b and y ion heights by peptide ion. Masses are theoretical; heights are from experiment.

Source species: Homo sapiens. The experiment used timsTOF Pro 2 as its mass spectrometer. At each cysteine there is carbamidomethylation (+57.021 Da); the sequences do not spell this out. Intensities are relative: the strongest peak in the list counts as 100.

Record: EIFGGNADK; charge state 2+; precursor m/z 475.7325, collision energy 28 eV
447.22 (31) y(4)
504.24 (48) y(5)
504.25 (46) b(5)
561.26 (100) y(6)
708.33 (34) y(7)

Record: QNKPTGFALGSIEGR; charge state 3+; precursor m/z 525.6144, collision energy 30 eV
243.11 (77) b(2)
361.18 (58) y(3)
551.29 (87) b(11)^2+
561.30 (58) y(5)
618.32 (96) y(6)
626.33 (81) b(6)
731.40 (77) y(7)
773.39 (61) b(7)
802.44 (87) y(8)
844.43 (100) b(8)

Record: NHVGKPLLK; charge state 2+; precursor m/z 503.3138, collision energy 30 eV
252.11 (100) b(2)
351.18 (36) b(3)
373.28 (46) y(3)
470.33 (56) y(4)
536.29 (23) b(5)
598.43 (42) y(5)
655.45 (53) y(6)
746.43 (34) b(7)
754.52 (83) y(7)
859.51 (63) b(8)
891.58 (56) y(8)

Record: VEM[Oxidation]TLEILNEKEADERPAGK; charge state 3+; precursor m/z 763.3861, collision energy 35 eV
376.15 (54) b(3)
477.20 (56) b(4)
590.29 (61) b(5)
657.37 (43) y(6)
672.33 (78) y(12)^2+
772.39 (74) y(7)
843.43 (60) y(8)
849.94 (30) y(15)^2+
957.00 (88) y(17)^2+
1030.52 (100) y(18)^2+